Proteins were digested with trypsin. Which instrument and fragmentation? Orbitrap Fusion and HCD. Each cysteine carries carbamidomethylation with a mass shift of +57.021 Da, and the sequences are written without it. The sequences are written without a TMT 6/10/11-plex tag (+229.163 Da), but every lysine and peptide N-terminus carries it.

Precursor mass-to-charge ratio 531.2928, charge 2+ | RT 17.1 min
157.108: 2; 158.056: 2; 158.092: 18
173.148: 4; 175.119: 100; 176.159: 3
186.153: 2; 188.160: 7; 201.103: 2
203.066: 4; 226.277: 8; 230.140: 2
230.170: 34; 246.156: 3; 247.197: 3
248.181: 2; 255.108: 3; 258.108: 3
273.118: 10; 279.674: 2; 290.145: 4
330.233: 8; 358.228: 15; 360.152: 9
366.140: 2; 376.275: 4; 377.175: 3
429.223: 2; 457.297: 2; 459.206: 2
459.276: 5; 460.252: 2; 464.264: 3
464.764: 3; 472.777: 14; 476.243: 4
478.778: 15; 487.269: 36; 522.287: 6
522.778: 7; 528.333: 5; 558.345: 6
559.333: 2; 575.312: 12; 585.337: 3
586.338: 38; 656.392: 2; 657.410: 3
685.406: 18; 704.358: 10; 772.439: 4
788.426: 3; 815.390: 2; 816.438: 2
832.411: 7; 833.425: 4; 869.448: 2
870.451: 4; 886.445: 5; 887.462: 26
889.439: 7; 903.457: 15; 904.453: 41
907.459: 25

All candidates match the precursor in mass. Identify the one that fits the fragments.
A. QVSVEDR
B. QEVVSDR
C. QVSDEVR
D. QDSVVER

QEVVSDR, choice B.

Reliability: 99%
Annotated peaks:
y1	175.119
y2	290.145
y3	377.175
y4	476.243
y5	575.312
y6	704.358
b1	358.228
b2	487.269
b3	586.338
b4	685.406
b5	772.439
b6	887.462
y1-H2O	157.108
y1-NH3	158.092
y2-NH3	273.118
y3-NH3	360.152
b6-H2O	869.448
a1	330.233
a2	459.276
a3	558.345
a4	657.410
precursor-H2O^2	522.287
precursor-NH3^2	522.778
int(SD)	203.066
cleaved tag	230.170